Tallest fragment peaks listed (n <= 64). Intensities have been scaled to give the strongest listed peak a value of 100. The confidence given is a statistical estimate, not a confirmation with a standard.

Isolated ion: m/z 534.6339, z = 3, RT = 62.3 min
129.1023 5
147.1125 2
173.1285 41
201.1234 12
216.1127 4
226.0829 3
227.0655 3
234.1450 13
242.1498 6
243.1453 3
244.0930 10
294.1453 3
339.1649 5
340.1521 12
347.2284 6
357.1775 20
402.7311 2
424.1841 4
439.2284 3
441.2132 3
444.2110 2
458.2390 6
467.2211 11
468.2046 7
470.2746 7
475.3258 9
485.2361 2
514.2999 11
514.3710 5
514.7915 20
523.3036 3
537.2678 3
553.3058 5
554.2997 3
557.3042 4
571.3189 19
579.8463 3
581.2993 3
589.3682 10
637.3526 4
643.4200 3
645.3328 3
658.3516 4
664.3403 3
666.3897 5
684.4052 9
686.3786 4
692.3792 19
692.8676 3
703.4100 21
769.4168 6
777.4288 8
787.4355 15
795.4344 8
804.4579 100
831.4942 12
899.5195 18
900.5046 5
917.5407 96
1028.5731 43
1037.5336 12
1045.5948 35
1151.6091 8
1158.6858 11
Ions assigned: y7 = 804.4579, y8 = 917.5407, y9-17 = 1028.5731, a2 = 173.1285, y9 = 1045.5948, y6 = 703.4100, int(LQD) = 357.1775, y9-17^2 = 514.7915, y12-18^2 = 692.3792, y7-17 = 787.4355, y2 = 234.1450, b2 = 201.1234, y10 = 1158.6858, y9-18^2 = 514.2999, y5 = 589.3682, int(QD) = 244.0930, y4 = 475.3258, int(NNKI) = 470.2746, int(TNNK) = 458.2390, int(LQ) = 242.1498, y3 = 347.2284, y1-18 = 129.1023, y6-17 = 686.3786, y11^2 = 637.3526, y10^2 = 579.8463, int(NK) = 243.1453, y9^2 = 523.3036, int(QDLQ) = 485.2361, b4 = 444.2110, y7^2 = 402.7311, y1 = 147.1125
Proposed peptides:
* SLQDLQLTNNKISK | 99%
PTMs: none; Formula: C68H120N20O24; Intensity explained: 72%; Backbone bonds with an ion: 12 of 13; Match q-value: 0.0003; Protein: Lumican (Lum, P51885); Organism: Mus musculus; Precursor neutral mass: 1600.880 Da

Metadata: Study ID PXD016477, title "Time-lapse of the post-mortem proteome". This sample is of Mus musculus origin. Digestion protease: trypsin. The measurements were made on Q Exactive.